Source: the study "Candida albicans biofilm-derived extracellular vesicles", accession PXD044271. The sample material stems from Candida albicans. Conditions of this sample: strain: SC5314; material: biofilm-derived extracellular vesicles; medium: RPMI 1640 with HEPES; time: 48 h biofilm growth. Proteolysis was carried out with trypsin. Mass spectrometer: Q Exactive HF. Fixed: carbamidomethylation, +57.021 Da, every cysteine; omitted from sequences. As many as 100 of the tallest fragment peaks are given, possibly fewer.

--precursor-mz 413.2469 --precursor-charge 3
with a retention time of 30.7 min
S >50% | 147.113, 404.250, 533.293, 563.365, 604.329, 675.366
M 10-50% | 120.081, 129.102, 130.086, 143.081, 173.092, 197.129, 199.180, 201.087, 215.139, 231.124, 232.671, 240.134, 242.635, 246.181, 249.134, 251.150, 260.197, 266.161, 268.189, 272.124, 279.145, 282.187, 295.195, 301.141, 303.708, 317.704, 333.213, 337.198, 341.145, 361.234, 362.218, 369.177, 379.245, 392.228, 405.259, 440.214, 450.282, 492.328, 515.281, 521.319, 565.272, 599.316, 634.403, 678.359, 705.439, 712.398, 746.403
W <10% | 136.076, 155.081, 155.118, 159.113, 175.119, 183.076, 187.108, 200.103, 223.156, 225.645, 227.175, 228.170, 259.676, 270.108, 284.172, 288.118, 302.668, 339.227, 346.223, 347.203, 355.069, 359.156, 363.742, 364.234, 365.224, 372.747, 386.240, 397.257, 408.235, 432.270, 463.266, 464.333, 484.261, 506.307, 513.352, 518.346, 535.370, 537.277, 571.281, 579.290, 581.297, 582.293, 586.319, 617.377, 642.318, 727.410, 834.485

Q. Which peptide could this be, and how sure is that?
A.
- KHILAAAEASVK	99%

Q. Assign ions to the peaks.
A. y1 147.113; y2 246.181; y3 333.213; y4 404.250; y5 533.293; y6 604.329; y6++ 302.668; y7 675.366; y8 746.403; b2 266.161; b3 379.245; b4 492.328; b5 563.365; b5++ 282.187; b6 634.403; b6++ 317.704; b7 705.439; b8 834.485; y1-H2O 129.102; y1-NH3 130.086; y2-H2O 228.170; y4-H2O 386.240; y5-H2O 515.281; y6-H2O 586.319; b2-NH3 249.134; b3-H2O 361.234; b3-NH3 362.218; b6-NH3 617.377; a4 464.333; a5 535.370; int. AA 143.081; int. SV-CO 159.113; int. AE-CO 173.092; int. AE-H2O 183.076; int. SV 187.108; int. IL-CO 199.180; int. AE 201.087; int. HI-CO 223.156; int. IL 227.175; int. HI 251.150; int. EAS-H2O 270.108; int. AAE 272.124; int. EAS 288.118; int. AEAS 359.156; int. HIL 364.234

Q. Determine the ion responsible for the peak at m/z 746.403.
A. m/z 746.403: y8, the last 8 residues (AAAEASVK), charge 1+.

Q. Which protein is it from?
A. NADP-dependent oxidoreductase domain-containing protein (IFD1, A0A1D8PD74), residues 122 to 133; number of other genes with the same peptide: 1.